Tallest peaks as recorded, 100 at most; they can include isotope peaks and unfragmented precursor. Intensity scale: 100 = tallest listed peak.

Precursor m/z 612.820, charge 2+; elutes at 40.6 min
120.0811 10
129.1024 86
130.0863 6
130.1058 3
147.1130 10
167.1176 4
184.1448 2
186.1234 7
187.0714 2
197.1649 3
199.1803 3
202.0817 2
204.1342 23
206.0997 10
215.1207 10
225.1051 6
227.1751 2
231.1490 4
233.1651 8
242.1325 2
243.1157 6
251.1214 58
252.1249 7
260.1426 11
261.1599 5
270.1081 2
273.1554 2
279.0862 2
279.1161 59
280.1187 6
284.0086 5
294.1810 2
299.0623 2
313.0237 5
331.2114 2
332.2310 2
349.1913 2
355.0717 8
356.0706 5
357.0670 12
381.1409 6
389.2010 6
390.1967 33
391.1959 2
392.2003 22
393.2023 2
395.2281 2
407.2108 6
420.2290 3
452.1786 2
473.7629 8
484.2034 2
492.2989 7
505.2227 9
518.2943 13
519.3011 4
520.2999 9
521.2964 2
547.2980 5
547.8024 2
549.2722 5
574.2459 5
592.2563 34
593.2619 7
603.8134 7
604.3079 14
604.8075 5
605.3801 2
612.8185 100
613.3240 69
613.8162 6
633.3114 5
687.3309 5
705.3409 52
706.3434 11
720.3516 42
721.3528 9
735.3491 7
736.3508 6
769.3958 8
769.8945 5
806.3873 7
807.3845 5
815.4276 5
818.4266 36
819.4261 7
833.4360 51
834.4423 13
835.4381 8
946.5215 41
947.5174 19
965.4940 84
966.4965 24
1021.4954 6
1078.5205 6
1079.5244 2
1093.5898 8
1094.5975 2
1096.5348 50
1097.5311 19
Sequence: KMFILSDGEGK
Posterior probability: 0.99
Theoretical neutral mass: 1223.6220 Da | Explained intensity: 70%
Peaks accounted for: 120.0811 imm. F, 129.1024 y1-H2O, 130.0863 y1-NH3, 130.1058 y1-H2O M+1, 147.1130 y1, 186.1234 y2-H2O, 187.0714 int(GE), 199.1803 int(IL-CO), 204.1342 y2, 227.1751 int(IL), 233.1651 int(FI-CO), 242.1325 b2-H2O, 243.1157 b2-NH3, 251.1214 int(MF-CO), 252.1249 int(MF-CO) M+1, 260.1426 b2, 261.1599 int(FI), 279.1161 int(MF), 280.1187 int(MF) M+1, 389.2010 b3-H2O, 390.1967 y4, 392.2003 int(MFI), 393.2023 int(MFI) M+1, 407.2108 b3, 492.2989 a4, 505.2227 y5, 520.2999 b4, 574.2459 y6-H2O, 592.2563 y6, 593.2619 y6 M+1, 603.8134 prec-H2O(2+), 604.3079 prec-NH3(2+), 604.8075 prec-NH3(2+) M+1, 612.8185 prec(2+), 613.3240 prec(2+) M+1, 687.3309 y7-H2O, 705.3409 y7, 706.3434 y7 M+1, 818.4266 y8, 819.4261 y8 M+1, 965.4940 y9, 966.4965 y9 M+1, 1021.4954 b9, 1078.5205 b10, 1079.5244 b10 M+1, 1096.5348 y10, 1097.5311 y10 M+1

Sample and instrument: In terms of species, the sample is from Homo sapiens. How were the ions fragmented? By HCD.